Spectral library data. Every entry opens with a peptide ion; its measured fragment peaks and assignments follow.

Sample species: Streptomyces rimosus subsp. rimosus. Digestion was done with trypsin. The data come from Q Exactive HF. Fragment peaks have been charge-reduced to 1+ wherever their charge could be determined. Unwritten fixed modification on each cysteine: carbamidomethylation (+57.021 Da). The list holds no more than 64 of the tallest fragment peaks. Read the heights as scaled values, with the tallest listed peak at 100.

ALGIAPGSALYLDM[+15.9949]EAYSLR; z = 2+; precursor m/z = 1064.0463
147.112	8	?
155.081	6	?
157.134	8	a2
169.097	8	?
169.133	6	?
171.113	10	?
173.128	8	?
175.119	24	y1
185.129	12	b2
197.128	8	?
201.124	12	?
211.144	8	?
242.114	7	internal PGS
242.151	35	b3
244.165	8	?
249.124	7	?
263.140	7	?
268.167	7	?
284.125	11	?
292.130	9	?
295.141	8	?
310.213	6	?
313.151	12	internal APGS
313.188	32	?
327.240	27	a4
355.235	12	b4
357.251	6	?
375.237	6	y3
398.282	11	?
425.214	6	?
426.235	8	internal PGSAL
538.301	5	y4
573.265	26	?
589.304	7	internal PGSALY
723.343	5	?
763.419	6	?
764.391	8	?
821.421	14	y7-CH4SO
885.418	9	y7
936.441	7	y8-CH4SO
947.498	6	?
1000.457	9	?
1049.531	10	y9-CH4SO
1113.529	20	y9
1211.590	19	?
1213.614	14	?
1247.571	12	?
1251.605	12	?
1276.599	24	y10
1325.671	15	y11-CH4SO
1389.673	13	y11
1396.705	7	?
1460.722	7	y12
1514.797	5	?
1604.754	7	?
1637.822	83	y15-CH4SO
1639.806	14	?
1701.821	100	y15
1703.804	10	?
1708.847	16	?
1723.824	19	?
1772.843	7	?
1772.860	8	y16
2127.097	61	prec
Conf.: secure, 99%